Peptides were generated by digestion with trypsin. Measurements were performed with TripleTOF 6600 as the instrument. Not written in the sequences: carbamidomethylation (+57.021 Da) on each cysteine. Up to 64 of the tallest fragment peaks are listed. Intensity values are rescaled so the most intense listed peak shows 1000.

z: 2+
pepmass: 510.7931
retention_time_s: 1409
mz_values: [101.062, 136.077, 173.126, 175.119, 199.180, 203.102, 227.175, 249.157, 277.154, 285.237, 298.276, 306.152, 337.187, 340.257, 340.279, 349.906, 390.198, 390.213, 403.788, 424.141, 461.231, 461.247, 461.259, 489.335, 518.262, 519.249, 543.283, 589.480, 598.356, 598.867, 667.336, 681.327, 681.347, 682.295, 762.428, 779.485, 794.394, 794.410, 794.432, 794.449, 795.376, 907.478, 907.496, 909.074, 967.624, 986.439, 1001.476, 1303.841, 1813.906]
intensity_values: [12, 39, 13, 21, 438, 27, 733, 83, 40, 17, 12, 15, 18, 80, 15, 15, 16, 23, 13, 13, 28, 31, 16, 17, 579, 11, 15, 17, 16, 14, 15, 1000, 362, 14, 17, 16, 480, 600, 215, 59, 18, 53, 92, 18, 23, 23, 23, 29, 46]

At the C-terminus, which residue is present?
R (arginine).

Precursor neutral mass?
A neutral mass of 1019.572 Da follows from (m/z − 1.00728) × 2.

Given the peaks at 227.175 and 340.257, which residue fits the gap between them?
Spacing 113.082 -> leucine or isoleucine (L/I), residue mass 113.084.

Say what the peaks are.
* 136.077 = immonium Y
* 175.119 = y1
* 199.180 = a2
* 227.175 = b2
* 249.157 = IY-CO internal
* 277.154 = IY internal
* 340.257 = b3
* 518.262 = y5
* 681.327 = y6
* 794.410 = y7
* 907.496 = y8

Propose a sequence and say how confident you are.
1) LLIYAASNR (confident, 99%)

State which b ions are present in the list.
b2 and b3.